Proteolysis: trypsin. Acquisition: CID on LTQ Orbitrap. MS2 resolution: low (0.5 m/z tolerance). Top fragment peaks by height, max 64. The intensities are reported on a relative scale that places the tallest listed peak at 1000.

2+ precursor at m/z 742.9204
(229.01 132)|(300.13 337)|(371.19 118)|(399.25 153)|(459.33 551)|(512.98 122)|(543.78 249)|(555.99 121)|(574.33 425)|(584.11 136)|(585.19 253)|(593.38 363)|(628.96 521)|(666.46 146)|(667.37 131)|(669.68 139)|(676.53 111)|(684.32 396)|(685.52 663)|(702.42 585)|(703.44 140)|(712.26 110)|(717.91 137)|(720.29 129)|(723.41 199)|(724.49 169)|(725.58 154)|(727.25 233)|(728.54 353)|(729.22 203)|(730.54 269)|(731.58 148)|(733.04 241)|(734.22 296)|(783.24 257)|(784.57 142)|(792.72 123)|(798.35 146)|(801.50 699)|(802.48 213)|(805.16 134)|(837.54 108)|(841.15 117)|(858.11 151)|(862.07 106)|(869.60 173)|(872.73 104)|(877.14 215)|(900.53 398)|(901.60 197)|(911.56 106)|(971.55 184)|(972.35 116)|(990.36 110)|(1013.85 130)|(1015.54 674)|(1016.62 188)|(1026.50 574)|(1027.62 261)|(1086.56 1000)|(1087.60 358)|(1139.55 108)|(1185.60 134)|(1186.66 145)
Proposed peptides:
1) DLAVADVVKDLQAK (99%)
Modified residues: none; Formula: C65H113N17O22; Calculated monoisotopic mass: 1483.8246 Da; Precursor mass error: +1.1 ppm; Bond coverage: 11 of 13
Ion assignments: y10 = 1086.56, y7 = 801.50, y9 = 1015.54, y13++ = 685.52, y6 = 702.42, b10 = 1026.50, y4 = 459.33, y12++ = 628.96, y5 = 574.33, y8 = 900.53, b7 = 684.32, y11++ = 593.38, y10 M+1 = 1087.60, b3 = 300.13, b10 M+1 = 1027.62, b6 = 585.19, y10++ = 543.78, y7 M+1 = 802.48, y8 M+1 = 901.60, y9 M+1 = 1016.62, b4 = 399.25, y6 M+1 = 703.44, y11 = 1185.60, b2 = 229.01, a4 = 371.19, b11 = 1139.55, b9 = 911.56